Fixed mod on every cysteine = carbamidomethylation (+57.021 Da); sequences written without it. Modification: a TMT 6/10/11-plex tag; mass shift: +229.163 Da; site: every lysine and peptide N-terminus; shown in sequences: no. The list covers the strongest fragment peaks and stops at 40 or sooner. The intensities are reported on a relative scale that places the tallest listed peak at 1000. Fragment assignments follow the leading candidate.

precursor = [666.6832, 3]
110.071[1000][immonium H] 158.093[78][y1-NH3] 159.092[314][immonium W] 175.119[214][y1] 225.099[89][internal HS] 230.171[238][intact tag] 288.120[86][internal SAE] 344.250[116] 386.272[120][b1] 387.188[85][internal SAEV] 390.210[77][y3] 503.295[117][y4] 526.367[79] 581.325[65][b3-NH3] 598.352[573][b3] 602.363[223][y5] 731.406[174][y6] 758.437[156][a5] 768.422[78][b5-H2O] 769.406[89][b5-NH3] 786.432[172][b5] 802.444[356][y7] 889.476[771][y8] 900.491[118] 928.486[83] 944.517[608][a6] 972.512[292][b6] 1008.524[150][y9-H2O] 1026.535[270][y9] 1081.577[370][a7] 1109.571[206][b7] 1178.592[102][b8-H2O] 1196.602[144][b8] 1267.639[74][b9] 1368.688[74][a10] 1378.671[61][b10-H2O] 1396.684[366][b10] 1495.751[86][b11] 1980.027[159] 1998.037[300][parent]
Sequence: RPDSTWHSAEVIQSR
Reliability: firm
Modified residues: only the fixed ones | Molecular formula: C83[13C]4H137N26[15N]O27 | Precursor error: -0.2 ppm | Share of listed intensity explained: 94% | Bond coverage: 11 of 14 | Organism: Homo sapiens | Residues whose order the peaks leave open: P2-D3, S4-T5, Q13-S14

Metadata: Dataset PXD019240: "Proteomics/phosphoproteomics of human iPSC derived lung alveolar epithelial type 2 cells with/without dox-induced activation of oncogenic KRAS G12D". Sample from Homo sapiens. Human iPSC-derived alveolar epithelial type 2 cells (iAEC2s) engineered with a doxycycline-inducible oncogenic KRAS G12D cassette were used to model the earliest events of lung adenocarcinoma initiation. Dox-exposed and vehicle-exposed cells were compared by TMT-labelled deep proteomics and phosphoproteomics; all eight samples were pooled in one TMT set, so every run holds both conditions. Recorded for this sample: strain: iPSC line with NKX2-1 GFP and SFTPC tdTomato reporters; material: iPSC-derived alveolar epithelial type 2 cells; genotype: doxycycline-inducible KRAS G12D in AAVS1; extract: whole proteome; tmt mix: doxycycline vs vehicle. The proteins underwent trypsin digestion. The measurements were made on Q Exactive HF-X. Fragment m/z values are singly charged equivalents where a charge could be assigned, and as recorded otherwise.